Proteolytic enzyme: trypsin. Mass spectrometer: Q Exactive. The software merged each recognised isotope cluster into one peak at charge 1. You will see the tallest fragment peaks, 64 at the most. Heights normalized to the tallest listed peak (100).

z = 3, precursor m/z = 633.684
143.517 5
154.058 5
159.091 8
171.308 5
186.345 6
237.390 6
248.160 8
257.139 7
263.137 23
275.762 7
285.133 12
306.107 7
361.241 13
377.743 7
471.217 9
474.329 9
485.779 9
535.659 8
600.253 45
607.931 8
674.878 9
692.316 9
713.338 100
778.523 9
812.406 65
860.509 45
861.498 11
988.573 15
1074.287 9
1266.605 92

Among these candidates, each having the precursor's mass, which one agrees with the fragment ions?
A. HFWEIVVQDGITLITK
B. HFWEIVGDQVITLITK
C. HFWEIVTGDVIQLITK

A. Matched fragment ions of the b and y series: 10 for A, 8 for B and 8 for C.

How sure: secure
Matched peaks:
  248.160 y2
  361.241 y3
  474.329 y4
  860.509 y8
  988.573 y9
  285.133 b2
  471.217 b3
  600.253 b4
  713.338 b5
  812.406 b6
  485.779 y9-18^2
  257.139 a2
  159.091 imm W